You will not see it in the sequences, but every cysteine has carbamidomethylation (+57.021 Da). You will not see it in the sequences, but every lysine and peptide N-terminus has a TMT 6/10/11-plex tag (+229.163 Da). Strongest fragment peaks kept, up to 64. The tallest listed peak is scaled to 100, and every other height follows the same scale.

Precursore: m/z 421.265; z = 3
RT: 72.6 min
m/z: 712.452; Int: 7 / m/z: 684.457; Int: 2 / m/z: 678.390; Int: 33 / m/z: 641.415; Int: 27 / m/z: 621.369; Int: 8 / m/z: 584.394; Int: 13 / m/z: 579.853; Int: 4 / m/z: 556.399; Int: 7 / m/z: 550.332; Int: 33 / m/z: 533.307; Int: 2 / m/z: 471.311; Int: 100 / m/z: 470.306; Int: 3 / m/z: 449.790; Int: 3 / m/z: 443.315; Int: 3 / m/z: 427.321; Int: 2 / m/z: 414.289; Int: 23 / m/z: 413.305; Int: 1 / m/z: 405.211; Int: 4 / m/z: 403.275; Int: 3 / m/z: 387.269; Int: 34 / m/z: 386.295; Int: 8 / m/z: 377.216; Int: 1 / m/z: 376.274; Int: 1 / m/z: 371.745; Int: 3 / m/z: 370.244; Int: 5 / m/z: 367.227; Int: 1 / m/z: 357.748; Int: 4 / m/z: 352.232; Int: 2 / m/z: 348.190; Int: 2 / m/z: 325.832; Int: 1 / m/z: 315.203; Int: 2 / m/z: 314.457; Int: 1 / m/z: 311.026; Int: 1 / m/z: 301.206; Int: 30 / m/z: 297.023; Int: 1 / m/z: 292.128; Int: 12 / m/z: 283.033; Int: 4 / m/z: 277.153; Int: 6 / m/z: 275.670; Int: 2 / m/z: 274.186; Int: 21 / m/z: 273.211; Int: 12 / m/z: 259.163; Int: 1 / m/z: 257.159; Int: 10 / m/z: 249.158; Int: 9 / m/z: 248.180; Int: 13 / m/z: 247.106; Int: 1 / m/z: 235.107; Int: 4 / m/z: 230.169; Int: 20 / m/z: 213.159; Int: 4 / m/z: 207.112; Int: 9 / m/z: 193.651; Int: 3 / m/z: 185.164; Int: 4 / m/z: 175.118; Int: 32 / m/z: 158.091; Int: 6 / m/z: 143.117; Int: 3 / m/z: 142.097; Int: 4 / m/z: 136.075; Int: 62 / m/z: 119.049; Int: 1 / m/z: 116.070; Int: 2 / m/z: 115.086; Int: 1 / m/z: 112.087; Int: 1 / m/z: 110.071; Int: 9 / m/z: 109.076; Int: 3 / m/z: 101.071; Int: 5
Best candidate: AIGIGAYLVR
Confidence in the match: 0.50
Competing matches: ALGIGAYLVR (prob. 0.50)
Leucine and isoleucine cannot be told apart here.
Measured neutral mass: 1260.773 Da
Matched peaks, assuming the first:
471.31  b3
136.08  imm(Y)
387.27  y3
550.33  y4
678.39  y6
175.12  y1
301.21  b1
641.42  b5
414.29  b2
274.19  y2
230.17  cleaved tag
584.39  b4
292.13  int GAY
273.21  a1
257.16  y2-NH3
249.16  int YL-CO
207.11  int AY-CO
621.37  y5
386.30  a2
556.40  a4
712.45  b6
277.15  int YL
158.09  y1-NH3
370.24  y3-NH3
185.16  int LV-CO
405.21  int IGAY
213.16  int LV
235.11  int AY
443.32  a3
275.67  y4++
533.31  y4-NH3
684.46  a6
348.19  int AYL
112.09  imm(R-NH3)

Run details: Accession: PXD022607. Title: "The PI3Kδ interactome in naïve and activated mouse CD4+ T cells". Organism(s): Mus musculus. The proteins were cleaved with trypsin. Instrument used: Q Exactive Plus. Fragmentation used: HCD.